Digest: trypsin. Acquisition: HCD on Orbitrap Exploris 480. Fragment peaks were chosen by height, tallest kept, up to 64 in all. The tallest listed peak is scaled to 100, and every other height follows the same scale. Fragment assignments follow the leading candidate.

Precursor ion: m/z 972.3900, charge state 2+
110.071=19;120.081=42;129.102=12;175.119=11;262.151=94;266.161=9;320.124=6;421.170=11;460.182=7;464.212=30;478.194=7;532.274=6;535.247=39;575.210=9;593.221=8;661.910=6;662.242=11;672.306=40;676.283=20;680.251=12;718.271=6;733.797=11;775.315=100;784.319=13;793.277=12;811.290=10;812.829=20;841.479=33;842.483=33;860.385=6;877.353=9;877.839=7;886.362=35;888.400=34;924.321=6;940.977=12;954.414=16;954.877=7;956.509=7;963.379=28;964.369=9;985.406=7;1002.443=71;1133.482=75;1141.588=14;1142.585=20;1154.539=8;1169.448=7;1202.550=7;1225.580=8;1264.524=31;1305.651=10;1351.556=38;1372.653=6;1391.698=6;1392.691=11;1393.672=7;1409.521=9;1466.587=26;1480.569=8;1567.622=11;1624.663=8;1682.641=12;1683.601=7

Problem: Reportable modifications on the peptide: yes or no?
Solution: No modification to report.

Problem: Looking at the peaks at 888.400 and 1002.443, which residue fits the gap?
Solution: The match is asparagine (N): gap 114.043, residue mass 114.043.

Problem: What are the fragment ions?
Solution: 175.119 -> y1+ +R, 262.151 -> y2+ +S, 464.212 -> y4+ +SD, 535.247 -> y5+ +A, 672.306 -> y6+ +H, 775.315 -> y7+ +C, 888.400 -> y8+ +I, 1002.443 -> y9+ +N, 1133.482 -> y10+ +M, 1264.524 -> y11+ +M, 1351.556 -> y12+ +S, 676.283 -> y12++, 1466.587 -> y13+ +D, 733.797 -> y13++, 784.319 -> y14++ +T, 1624.663 -> y15+ +G, 812.829 -> y15++, 886.362 -> y16++ +F, 320.124 -> b3+ +GDF, 478.194 -> b5+ +GT, 593.221 -> b6+ +D, 680.251 -> b7+ +S, 811.290 -> b8+ +M, 1409.521 -> b13+, 1480.569 -> b14+ +A, 877.353 -> y16-H2O++, 460.182 -> b5-H2O+, 575.210 -> b6-H2O+, 662.242 -> b7-H2O+, 793.277 -> b8-H2O+, 924.321 -> b9-H2O+, 963.379 -> parent-H2O++, 421.170 -> internal DFGT, 110.071 -> Imm-H, 120.081 -> Imm-F

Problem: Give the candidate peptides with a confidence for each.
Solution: GDFGTDSMMNICHASDSR
Confidence: confident, 99%
Likely interfering peptide: HKAPIKLITGVYAQSYGQDPLVEEVR, charge 3, m/z 971.19; its peaks: 266.161 -> b2+, 532.274 -> y4+, 841.479 -> y7+, 956.509 -> y8+, 1141.588 -> y10+